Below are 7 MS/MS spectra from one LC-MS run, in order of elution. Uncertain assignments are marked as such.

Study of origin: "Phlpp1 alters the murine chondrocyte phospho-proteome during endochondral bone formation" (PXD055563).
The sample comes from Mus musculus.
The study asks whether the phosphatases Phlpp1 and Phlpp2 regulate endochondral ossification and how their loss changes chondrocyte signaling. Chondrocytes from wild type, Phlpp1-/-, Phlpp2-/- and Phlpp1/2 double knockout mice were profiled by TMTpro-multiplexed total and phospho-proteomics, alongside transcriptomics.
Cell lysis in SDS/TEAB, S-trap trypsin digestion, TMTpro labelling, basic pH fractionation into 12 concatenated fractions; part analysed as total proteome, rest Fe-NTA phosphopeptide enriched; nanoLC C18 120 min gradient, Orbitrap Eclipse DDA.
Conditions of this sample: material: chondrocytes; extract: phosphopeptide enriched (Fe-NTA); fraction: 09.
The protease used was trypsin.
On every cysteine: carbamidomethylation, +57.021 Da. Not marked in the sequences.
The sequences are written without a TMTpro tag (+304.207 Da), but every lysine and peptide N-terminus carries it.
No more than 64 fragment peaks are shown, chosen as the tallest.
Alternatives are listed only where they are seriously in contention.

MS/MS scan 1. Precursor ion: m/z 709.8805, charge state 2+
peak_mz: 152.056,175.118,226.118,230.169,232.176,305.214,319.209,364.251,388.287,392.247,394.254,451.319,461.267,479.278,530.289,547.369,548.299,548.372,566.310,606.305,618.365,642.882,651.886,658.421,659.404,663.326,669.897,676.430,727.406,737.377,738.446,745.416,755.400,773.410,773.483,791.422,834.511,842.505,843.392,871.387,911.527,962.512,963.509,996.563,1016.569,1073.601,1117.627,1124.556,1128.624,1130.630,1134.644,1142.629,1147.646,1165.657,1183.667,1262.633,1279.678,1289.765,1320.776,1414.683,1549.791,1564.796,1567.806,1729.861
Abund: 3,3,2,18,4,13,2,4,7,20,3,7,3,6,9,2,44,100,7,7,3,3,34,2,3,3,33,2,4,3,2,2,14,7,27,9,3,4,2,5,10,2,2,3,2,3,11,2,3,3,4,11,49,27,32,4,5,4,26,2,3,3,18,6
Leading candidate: SSS(ph)PQPK (secure)
Peak assignments: 451.319 [y1], 548.372 [y2], 676.430 [y3], 773.483 [y4], 392.247 [b1], 479.278 [b2], 871.387 [b5], 658.421 [y3-18], 659.404 [y3-17], 842.505 [y5-98], 461.267 [b2-18], 548.299 [b3-98], 773.410 [b5-98], 364.251 [a1], 843.392 [a5], 305.214 [intact tag]

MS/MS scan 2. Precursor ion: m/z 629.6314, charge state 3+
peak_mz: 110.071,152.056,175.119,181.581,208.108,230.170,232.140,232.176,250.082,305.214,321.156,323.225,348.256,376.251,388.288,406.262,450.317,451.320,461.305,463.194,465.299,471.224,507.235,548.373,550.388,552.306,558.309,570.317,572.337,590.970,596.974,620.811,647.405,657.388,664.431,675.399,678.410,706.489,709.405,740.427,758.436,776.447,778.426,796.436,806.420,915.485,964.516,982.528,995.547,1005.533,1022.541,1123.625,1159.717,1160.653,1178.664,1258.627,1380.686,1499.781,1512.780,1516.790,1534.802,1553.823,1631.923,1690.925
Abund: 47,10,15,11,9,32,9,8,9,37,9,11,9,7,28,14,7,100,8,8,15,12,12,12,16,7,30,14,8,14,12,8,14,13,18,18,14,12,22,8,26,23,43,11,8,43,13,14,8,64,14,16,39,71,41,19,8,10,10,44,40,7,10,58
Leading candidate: TS(ph)SLTHS(ph)EEK (uncertain); TSS(ph)LTHS(ph)EEK (outside chance)
Peak assignments for the leading candidate: 451.320 [y1], 709.405 [y3], 507.235 [y5^2+], 406.262 [b1], 778.426 [y4-98], 915.485 [y5-98], 675.399 [b4-98], 776.447 [b5-98], 596.974 [precursor-98^3+], 110.071 [imm. H], 305.214 [intact tag]

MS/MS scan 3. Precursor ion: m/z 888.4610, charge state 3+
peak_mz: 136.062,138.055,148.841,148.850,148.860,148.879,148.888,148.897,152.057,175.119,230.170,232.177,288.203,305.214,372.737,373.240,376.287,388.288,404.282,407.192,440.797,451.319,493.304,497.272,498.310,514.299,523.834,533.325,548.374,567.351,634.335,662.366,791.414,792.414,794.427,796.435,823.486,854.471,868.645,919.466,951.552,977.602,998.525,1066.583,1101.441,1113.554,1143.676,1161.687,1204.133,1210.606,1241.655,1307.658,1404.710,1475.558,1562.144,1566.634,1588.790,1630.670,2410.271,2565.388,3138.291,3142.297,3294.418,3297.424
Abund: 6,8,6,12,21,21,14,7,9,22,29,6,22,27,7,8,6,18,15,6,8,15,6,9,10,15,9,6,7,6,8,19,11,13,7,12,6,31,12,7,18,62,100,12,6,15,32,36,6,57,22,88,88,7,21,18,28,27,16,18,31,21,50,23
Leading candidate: GNKS(ph)PSPPPDGSPAATPEIR (favoured); GNKSPS(ph)PPPDGSPAATPEIR (outside chance)
Peak assignments for the leading candidate: 175.119 [y1], 288.203 [y2], 514.299 [y4], 854.471 [y8], 998.525 [y10], 1113.554 [y11], 1210.606 [y12], 1307.658 [y13], 1404.710 [y14], 1588.790 [y16], 497.272 [y4-17], 977.602 [b4-98], 1161.687 [b6-98], 1241.655 [b6-18], 407.192 [internal-PPPD], 305.214 [intact tag]

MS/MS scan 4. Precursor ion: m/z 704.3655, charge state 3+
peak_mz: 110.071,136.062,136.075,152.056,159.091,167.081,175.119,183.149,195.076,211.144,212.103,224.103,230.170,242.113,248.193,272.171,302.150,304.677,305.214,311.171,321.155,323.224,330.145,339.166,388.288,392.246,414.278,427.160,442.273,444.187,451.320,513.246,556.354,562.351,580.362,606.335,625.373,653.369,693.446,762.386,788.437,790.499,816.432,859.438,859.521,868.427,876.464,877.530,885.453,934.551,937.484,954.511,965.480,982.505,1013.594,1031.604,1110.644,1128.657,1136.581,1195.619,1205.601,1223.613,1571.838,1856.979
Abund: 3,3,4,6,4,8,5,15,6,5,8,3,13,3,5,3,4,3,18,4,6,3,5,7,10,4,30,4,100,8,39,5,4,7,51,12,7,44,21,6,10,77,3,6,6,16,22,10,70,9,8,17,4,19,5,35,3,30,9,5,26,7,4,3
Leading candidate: HPNYS(ph)PPGSPIEK (secure)
Peak assignments: 451.320 [y1], 580.362 [y2], 693.446 [y3], 790.499 [y4], 877.530 [y5], 934.551 [y6], 1031.604 [y7], 1128.657 [y8], 442.273 [b1], 653.369 [b3], 816.432 [b4], 562.351 [y2-18], 859.521 [y5-18], 1013.594 [y7-18], 1110.644 [y8-18], 1571.838 [y12-98], 885.453 [b5-98], 982.505 [b6-98], 1136.581 [b8-98], 1223.613 [b9-98], 414.278 [a1], 625.373 [a3], 788.437 [a4], 183.149 [internal-PI-28], 211.144 [internal-PI], 212.103 [internal-PN], 224.103 [internal-PGS-18], 242.113 [internal-PGS], 339.166 [internal-PPGS], 110.071 [imm. H], 136.075 [imm. Y], 305.214 [intact tag]

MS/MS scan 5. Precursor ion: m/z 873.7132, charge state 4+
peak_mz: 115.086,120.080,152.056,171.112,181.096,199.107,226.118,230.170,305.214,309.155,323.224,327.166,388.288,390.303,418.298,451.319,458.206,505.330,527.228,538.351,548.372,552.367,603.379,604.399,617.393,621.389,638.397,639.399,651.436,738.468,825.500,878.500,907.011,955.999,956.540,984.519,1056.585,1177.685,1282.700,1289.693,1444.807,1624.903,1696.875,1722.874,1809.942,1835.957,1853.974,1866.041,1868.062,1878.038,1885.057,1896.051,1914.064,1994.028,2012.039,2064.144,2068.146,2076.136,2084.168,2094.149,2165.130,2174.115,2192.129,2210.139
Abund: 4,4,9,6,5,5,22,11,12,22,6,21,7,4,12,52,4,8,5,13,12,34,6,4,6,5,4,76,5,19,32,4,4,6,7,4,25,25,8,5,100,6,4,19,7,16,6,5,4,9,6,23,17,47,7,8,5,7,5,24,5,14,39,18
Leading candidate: LSVGSVSSRPST(ph)PTLGTPTPQTMSVSTK (uncertain); LSVGSVSSRPS(ph)TPTLGTPTPQTMSVSTK (outside chance); LSVGS(ph)VSSRPSTPTLGTPTPQTMSVSTK (outside chance)
Peak assignments for the leading candidate: 451.319 [y1], 552.367 [y2], 639.399 [y3], 738.468 [y4], 825.500 [y5], 956.540 [y6], 1282.700 [y9], 418.298 [b1], 505.330 [b2], 604.399 [b3], 1177.685 [b9], 1853.974 [b15], 955.999 [b16^2+], 2012.039 [b17], 2210.139 [b19], 621.389 [y3-18], 1444.807 [b12-98], 1722.874 [b14-18], 1835.957 [b15-18], 878.500 [b15-98^2+], 907.011 [b16-98^2+], 1914.064 [b17-98], 1994.028 [b17-18], 2192.129 [b19-18], 1056.585 [b19-98^2+], 390.303 [a1], 171.112 [internal-LG], 181.096 [internal-PT-18], 199.107 [internal-PT], 226.118 [internal-PQ], 309.155 [internal-TPQ-18], 327.166 [internal-TPQ], 458.206 [internal-PQTM], 305.214 [intact tag]

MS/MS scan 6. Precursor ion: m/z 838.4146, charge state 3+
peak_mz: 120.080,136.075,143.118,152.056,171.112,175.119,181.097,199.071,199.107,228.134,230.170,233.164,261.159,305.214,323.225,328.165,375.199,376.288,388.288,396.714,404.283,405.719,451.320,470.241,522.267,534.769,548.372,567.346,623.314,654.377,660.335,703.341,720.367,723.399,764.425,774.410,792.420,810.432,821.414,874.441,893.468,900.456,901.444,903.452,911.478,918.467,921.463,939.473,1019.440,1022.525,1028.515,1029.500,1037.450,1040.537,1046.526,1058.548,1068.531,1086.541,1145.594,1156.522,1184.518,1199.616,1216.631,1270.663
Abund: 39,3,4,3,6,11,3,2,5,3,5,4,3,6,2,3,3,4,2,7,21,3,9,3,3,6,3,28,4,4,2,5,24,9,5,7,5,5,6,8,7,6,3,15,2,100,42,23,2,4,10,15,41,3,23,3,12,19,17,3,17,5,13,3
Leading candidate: VYSS(ph)SEFLAVQPTPTFAER (probable); VYSSS(ph)EFLAVQPTPTFAER (outside chance)
Peak assignments for the leading candidate: 175.119 [y1], 375.199 [y3], 522.267 [y4], 623.314 [y5], 720.367 [y6], 821.414 [y7], 918.467 [y8], 1046.526 [y9], 1145.594 [y10], 1216.631 [y11], 404.283 [b1], 567.346 [b2], 654.377 [b3], 1037.450 [b6], 1184.518 [b7], 703.341 [y6-17], 900.456 [y8-18], 901.444 [y8-17], 1028.515 [y9-18], 1029.500 [y9-17], 723.399 [b4-98], 810.432 [b5-98], 939.473 [b6-98], 1019.440 [b6-18], 1086.541 [b7-98], 1199.616 [b8-98], 1270.663 [b9-98], 376.288 [a1], 1156.522 [a7], 143.118 [internal-AV-28], 171.112 [internal-AV], 181.097 [internal-PT-18], 199.107 [internal-PT], 228.134 [internal-VQ], 233.164 [internal-FL-28], 261.159 [internal-FL], 120.080 [imm. F], 136.075 [imm. Y], 305.214 [intact tag]

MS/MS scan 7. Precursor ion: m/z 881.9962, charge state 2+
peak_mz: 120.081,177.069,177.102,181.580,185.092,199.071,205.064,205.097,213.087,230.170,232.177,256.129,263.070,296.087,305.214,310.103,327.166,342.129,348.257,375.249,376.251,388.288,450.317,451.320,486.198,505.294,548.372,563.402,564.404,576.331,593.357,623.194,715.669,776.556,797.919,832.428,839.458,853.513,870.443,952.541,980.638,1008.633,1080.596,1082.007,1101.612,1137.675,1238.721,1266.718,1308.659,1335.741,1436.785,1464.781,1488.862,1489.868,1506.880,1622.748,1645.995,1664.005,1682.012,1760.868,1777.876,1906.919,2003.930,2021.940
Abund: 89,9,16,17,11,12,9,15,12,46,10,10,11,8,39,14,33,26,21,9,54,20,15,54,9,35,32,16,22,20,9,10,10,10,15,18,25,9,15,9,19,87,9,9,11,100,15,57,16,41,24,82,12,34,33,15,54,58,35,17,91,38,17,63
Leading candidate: ASS(ph)LEDLVLK (favoured); AS(ph)SLEDLVLK (outside chance)
Peak assignments for the leading candidate: 451.320 [y1], 564.404 [y2], 776.556 [y4], 376.251 [b1], 1101.612 [b8-98], 348.257 [a1], 305.214 [intact tag]